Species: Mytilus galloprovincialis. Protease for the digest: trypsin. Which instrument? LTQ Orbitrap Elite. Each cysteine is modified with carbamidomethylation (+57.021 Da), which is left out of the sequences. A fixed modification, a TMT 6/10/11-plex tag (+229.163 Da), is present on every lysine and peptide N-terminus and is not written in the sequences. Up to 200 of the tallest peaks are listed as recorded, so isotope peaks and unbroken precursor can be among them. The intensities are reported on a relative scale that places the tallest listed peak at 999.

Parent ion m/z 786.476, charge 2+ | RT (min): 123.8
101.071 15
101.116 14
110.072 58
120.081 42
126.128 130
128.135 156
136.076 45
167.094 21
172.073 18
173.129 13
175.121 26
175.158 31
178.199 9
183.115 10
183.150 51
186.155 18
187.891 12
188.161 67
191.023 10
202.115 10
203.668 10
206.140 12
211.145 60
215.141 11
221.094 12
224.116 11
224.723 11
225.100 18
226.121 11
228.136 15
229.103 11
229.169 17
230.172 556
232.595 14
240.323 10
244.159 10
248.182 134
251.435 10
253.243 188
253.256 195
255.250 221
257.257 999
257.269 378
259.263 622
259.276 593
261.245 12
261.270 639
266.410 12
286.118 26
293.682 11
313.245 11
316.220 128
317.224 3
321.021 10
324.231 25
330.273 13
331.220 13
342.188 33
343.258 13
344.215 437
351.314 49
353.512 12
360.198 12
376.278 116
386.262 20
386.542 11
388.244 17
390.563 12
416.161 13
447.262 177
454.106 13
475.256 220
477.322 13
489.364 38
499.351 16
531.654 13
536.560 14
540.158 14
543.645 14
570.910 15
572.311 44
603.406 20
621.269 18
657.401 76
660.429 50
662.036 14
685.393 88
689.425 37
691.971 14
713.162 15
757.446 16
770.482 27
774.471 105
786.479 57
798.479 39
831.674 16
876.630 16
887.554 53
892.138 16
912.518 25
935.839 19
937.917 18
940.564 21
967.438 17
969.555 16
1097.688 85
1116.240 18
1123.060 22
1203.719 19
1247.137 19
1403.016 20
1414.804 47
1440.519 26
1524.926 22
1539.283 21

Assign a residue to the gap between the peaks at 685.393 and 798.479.
Peak-to-peak difference 113.086; matches leucine or isoleucine (L/I), residue mass 113.084.

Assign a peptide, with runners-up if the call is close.
NMPLINGNLK (confidence 99%)

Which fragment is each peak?
376.278: y1; 489.364: y2; 603.406: y3; 660.429: y4; 774.471: y5; 887.554: y6; 1097.688: y8; 344.215: b1; 475.256: b2; 572.311: b3; 685.393: b4; 798.479: b5; 912.518: b6; 969.555: b7; 757.446: y5-NH3; 316.220: a1; 447.262: a2; 657.401: a4; 770.482: a5; 786.479: precursor²⁺; 286.118: internal-NGN; 324.231: internal-PLI; 342.188: internal-MPL; 230.172: cleaved tag; 126.128: tag reporter; 128.135: tag reporter; 317.224: a1 iso1

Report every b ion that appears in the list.
b1, b2, b3, b4, b5, b6 and b7.

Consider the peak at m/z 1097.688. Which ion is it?
m/z 1097.688 = y8; the last 8 residues (PLINGNLK), charge 1+.

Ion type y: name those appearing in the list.
y1, y2, y3, y4, y5, y6 and y8.